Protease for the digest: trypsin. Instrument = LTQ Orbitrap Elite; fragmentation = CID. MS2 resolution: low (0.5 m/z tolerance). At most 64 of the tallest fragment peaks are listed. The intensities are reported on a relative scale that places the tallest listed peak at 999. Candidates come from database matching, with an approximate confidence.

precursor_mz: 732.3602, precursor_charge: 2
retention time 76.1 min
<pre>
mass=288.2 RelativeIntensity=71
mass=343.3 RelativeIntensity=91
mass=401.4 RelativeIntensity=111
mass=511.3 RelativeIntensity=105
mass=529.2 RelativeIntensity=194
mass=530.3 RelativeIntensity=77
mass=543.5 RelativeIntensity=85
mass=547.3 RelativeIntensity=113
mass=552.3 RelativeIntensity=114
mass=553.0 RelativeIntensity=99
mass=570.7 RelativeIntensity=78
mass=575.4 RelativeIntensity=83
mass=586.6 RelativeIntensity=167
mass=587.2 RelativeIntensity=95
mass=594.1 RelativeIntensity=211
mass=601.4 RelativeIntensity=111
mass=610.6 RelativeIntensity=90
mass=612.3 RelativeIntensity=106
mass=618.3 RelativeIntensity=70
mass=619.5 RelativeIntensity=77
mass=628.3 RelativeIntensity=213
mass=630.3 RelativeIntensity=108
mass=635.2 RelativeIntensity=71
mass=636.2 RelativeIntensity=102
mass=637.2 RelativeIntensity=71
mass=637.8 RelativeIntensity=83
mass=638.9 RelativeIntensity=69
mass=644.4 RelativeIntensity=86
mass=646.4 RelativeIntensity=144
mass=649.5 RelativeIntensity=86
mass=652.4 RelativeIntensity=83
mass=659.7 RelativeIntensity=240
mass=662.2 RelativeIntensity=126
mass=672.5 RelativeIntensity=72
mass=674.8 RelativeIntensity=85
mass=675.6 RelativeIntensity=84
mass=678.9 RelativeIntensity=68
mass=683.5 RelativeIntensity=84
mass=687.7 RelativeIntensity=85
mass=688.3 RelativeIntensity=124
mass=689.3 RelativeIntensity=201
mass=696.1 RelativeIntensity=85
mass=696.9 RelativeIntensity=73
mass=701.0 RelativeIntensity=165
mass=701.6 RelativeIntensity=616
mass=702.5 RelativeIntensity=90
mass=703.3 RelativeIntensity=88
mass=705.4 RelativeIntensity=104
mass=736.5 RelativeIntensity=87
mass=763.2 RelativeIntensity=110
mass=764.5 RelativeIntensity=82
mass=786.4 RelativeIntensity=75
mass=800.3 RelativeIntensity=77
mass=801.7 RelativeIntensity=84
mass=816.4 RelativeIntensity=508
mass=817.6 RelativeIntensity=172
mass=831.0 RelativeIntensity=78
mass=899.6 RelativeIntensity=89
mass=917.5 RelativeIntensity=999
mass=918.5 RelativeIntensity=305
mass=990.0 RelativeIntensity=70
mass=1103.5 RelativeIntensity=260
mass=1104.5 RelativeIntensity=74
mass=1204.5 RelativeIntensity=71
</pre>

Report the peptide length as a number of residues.
Peptide length = 13 residues.

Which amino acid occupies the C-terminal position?
Arginine, symbol R.

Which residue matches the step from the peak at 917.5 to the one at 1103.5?
The residue matching the gap of 186.0 is tryptophan (W), residue mass 186.1.

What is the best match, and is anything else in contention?
ATSTWTDDGQLLR (confident)

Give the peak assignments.
917.5 is y8, 701.6 is y6, 816.4 is y7, 918.5 is y8 iso1, 1103.5 is y9, 529.2 is y4 or b5-H2O, 817.6 is y7 iso1, 586.6 is y5, 646.4 is y11^2, 552.3 is y9^2, 547.3 is b5, 401.4 is y3, 763.2 is b7, 630.3 is b6-H2O, 511.3 is y4-H2O, 343.3 is b4-H2O, 702.5 is y6 iso1, 1104.5 is y9 iso1, 288.2 is y2, 1204.5 is y10

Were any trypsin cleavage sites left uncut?
None.

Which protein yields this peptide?
Lipoxygenase (LOC123181625, A0A3B5ZW56, Triticum aestivum), residues 773 to 785; the same sequence is also encoded elsewhere (other genes: 3).

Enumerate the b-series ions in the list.
b5 and b7.

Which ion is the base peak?
Peak at m/z 917.5, assigned y8: the last 8 residues (TDDGQLLR), charge 1+.